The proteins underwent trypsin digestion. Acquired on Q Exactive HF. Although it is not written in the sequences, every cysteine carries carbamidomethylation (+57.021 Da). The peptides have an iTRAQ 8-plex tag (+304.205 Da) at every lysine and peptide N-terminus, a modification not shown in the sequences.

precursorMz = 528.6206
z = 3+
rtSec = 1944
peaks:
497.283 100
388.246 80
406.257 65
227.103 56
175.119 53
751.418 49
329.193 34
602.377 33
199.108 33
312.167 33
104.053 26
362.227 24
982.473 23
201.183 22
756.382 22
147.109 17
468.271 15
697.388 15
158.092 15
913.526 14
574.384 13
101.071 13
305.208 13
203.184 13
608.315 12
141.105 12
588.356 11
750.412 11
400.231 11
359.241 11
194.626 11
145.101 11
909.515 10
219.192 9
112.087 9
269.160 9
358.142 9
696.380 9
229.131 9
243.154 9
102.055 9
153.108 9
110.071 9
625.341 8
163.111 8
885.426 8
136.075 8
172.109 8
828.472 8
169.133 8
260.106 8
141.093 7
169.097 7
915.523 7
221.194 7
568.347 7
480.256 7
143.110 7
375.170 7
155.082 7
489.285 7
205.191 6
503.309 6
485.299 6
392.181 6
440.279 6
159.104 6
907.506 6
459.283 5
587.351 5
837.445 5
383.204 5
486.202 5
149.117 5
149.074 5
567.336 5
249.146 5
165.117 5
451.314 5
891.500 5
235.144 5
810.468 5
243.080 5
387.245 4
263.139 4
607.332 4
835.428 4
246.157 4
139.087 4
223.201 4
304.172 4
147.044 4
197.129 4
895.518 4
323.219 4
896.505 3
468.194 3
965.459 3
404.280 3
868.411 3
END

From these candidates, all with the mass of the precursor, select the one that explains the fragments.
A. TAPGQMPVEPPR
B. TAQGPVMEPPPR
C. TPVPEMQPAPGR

TPVPEMQPAPGR, listed as C. Matched b and y ions per candidate: 2 for A, 2 for B and 13 for C.

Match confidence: almost certain
Fragment annotation:
101.071 immonium Q
102.055 immonium E
104.053 immonium M
112.087 immonium R-NH3
158.092 y1-NH3
175.119 y1
249.146 y5++
312.167 y3-NH3
329.193 y3
358.142 int(PEM)
383.204 y4-NH3
400.231 y4
406.257 b1
480.256 y5-NH3
485.299 b2-H2O
486.202 int(PEMQ)
497.283 y5
503.309 b2
574.384 a3
602.377 b3
608.315 y6-NH3
625.341 y6
756.382 y7
810.468 b5-H2O
828.472 b5
885.426 y8
965.459 y9-NH3
982.473 y9